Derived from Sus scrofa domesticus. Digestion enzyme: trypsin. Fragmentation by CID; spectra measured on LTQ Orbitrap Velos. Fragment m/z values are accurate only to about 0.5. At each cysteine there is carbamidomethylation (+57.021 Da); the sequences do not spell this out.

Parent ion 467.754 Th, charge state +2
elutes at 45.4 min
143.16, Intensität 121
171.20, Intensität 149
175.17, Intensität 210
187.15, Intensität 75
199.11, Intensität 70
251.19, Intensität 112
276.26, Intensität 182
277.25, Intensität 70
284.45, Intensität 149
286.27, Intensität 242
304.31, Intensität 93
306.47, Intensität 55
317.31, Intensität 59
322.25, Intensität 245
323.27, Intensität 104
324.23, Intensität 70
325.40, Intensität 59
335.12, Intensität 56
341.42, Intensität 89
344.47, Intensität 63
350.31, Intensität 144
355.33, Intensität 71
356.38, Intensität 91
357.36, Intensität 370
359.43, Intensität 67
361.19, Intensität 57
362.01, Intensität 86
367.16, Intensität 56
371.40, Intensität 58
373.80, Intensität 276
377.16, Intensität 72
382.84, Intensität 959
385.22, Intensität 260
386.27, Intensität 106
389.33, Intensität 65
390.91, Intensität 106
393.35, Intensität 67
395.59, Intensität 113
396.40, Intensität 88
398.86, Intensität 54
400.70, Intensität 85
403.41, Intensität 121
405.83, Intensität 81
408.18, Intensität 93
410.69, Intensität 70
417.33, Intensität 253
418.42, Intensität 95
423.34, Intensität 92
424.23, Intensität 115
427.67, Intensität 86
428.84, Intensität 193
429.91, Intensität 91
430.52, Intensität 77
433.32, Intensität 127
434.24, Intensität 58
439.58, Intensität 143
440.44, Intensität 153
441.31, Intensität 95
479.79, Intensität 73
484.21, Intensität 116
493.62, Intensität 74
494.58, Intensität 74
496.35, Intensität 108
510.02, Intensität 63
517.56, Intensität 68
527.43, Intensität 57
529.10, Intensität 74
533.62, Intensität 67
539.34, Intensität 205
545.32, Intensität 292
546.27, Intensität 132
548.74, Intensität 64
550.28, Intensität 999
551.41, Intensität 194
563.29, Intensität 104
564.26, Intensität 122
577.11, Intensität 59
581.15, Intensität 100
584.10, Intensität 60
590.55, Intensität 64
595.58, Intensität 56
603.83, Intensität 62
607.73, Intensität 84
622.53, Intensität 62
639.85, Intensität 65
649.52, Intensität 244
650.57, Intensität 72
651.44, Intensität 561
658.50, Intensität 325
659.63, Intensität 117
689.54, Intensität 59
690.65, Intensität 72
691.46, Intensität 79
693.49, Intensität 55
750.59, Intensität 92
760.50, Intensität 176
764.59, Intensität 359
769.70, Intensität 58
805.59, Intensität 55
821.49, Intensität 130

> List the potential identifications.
{"LGDVVEFR": "high"}

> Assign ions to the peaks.
175.17  y1
322.25  y2
550.28  y4
649.52  y5
764.59  y6
382.84  y6^2+
821.49  y7
171.20  b2
286.27  b3
385.22  b4
484.21  b5
760.50  b7
304.31  y2-18
433.32  y3-18
143.16  a2
551.41  y4 13C
650.57  y5 13C

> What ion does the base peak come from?
Assignment for m/z 550.28: y4, i.e. the last 4 residues (VEFR), charge 1+.